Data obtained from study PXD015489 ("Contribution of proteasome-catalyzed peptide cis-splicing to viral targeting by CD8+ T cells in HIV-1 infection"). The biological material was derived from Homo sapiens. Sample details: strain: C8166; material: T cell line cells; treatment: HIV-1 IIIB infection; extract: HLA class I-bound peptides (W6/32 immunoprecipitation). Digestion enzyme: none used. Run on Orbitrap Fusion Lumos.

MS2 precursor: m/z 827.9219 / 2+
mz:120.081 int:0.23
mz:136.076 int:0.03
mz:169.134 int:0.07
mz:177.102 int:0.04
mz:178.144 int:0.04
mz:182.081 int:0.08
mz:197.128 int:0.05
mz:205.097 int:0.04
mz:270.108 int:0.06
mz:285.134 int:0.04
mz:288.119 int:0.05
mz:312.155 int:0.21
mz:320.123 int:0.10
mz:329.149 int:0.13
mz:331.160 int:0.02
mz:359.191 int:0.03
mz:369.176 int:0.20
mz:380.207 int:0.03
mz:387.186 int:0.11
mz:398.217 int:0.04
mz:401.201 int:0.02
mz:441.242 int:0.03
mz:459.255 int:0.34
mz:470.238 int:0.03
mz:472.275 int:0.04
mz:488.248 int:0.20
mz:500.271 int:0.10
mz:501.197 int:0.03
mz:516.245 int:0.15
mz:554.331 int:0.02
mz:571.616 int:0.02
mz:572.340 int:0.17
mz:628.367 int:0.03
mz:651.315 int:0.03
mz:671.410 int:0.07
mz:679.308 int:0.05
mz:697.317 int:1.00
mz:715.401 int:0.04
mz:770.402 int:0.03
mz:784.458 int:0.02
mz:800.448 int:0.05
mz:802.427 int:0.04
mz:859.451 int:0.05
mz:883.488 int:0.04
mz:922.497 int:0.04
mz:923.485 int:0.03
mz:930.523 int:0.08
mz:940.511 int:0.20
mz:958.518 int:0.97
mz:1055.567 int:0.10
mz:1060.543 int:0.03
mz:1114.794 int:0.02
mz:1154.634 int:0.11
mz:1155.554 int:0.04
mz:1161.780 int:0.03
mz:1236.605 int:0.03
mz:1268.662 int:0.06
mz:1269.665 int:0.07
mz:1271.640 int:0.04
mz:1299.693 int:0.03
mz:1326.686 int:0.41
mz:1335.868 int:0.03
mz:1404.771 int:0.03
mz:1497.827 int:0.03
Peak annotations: 120.08 = immonium F, 136.08 = immonium Y, 169.13 = internal VP-CO, 177.10 = internal GF-CO, 182.08 = y_1, 197.13 = internal VP, 205.10 = internal GF, 270.11 = b_3-H2O, 288.12 = b_3, 312.16 = internal PVD, 320.12 = internal DGF, 329.15 = y_2, 331.16 = internal SSGV, 359.19 = a_4, 369.18 = b_4-H2O, 387.19 = b_4, 472.28 = a_5, 500.27 = b_5, 501.20 = y_4, 516.25 = internal PVDGF, 628.37 = b_6, 679.31 = y_6-H2O, 697.32 = y_6, 715.40 = b_7, 802.43 = b_8, 859.45 = b_9, 930.52 = a_10, 940.51 = b_10-H2O, 958.52 = b_10, 1055.57 = b_11, 1154.63 = b_12, 1269.67 = b_13, 1326.69 = b_14
Best hit: ASEVLKSSGVPVDGFY
Reliability: 99%
Molecular formula: C75H115N17O25
Calculated mass: 1653.8250 Da
Precursor mass error: +2.6 ppm
Bond coverage: 13 of 15
Taxon: Homo sapiens
Residues whose order the peaks leave open: A1-E3